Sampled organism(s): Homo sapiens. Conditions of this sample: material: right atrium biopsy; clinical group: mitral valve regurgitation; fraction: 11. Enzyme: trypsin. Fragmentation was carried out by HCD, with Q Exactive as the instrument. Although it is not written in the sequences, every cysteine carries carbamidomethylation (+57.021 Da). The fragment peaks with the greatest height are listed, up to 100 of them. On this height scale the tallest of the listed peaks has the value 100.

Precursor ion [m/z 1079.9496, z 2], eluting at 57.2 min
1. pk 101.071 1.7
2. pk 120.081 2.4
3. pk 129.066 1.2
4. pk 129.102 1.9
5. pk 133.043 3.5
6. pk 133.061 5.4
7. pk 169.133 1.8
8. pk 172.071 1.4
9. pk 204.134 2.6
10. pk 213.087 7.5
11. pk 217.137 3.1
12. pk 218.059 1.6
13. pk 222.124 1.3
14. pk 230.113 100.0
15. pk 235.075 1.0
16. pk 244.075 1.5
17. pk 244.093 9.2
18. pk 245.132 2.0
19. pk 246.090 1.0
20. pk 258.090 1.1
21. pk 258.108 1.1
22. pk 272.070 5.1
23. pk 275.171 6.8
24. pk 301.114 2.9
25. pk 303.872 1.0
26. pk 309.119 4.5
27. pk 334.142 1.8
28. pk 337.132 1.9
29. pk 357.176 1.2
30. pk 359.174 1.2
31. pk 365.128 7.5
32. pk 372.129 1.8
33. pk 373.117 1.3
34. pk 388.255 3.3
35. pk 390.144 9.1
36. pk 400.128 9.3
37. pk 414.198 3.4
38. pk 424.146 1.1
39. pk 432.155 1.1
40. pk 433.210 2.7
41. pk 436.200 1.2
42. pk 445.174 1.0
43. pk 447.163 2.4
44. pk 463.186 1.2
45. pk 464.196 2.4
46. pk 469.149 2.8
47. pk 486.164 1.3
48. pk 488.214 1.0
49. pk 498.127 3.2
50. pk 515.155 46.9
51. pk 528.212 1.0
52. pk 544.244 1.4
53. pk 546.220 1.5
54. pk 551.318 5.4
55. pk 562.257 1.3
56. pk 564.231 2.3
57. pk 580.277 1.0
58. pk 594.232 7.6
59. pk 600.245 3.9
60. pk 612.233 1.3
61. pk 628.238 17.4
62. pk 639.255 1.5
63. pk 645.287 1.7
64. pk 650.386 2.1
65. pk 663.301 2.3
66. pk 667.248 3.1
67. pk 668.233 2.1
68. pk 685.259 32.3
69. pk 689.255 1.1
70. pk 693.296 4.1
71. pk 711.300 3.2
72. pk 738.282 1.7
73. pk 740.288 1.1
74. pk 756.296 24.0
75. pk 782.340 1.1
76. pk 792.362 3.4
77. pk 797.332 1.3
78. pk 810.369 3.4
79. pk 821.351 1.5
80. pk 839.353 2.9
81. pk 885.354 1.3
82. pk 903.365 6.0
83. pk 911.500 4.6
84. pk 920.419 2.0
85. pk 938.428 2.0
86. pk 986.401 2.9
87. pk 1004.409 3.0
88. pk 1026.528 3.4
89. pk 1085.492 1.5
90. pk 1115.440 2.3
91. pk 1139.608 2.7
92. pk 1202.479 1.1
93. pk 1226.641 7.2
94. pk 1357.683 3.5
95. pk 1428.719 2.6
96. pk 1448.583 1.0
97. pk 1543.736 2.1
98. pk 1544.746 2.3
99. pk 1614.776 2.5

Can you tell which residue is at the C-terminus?
It is asparagine (N).

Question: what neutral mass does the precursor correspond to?
2157.885 Da [(m/z − 1.00728) × 2].

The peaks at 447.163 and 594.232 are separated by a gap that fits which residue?
The distance between the peaks is 147.069, which fits the residue mass of phenylalanine (F), 147.068.

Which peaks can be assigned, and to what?
101.07 = imm(Q), 120.08 = imm(F), 129.07 = internal GA, 133.04 = imm(C(cam)), 133.06 = y1, 213.09 = y2-NH3, 218.06 = internal GC, 230.11 = y2, 235.08 = internal SM[Oxidation], 244.08 = a2, 244.09 = internal QD, 258.09 = internal CP, 272.07 = b2, 334.14 = internal SM[Oxidation]V, 357.18 = internal QDL, 365.13 = internal FGC, 372.13 = a3, 373.12 = y3-NH3, 390.14 = y3, 400.13 = b3, 414.20 = internal QDLG, 433.21 = internal SM[Oxidation]VV, 447.16 = y4, 463.19 = internal ESM[Oxidation]V, 464.20 = internal VFGC, 498.13 = b4-NH3, 515.16 = b4, 594.23 = y5, 600.25 = a5, 628.24 = b5, 667.25 = b6-H2O, 668.23 = b6-NH3, 685.26 = b6, 693.30 = y6, 738.28 = b7-H2O, 756.30 = b7, 792.36 = y7, 885.35 = b8-H2O, 903.37 = b8, 986.40 = b9-H2O, 1004.41 = b9, 1115.44 = b10-H2O, 1202.48 = b11-H2O, 1448.58 = b13-H2O

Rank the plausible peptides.
1) [Gln->pyro-Glu]-QCQDLGAFTESM[Oxidation]VVFGCPN (confident)
Probable second peptide in the scan: IMNGEADAMSLDGGFVYIAGK, charge 2, m/z 1080.01; its peaks: 204.13 = y2, 245.13 = b2, 275.17 = y3, 359.17 = b3, 388.26 = y4, 551.32 = y5, 650.39 = y6, 911.50 = y9, 1026.53 = y10, 1139.61 = y11, 1226.64 = y12, 1357.68 = y13, 1428.72 = y14, 1543.74 = y15, 1614.78 = y16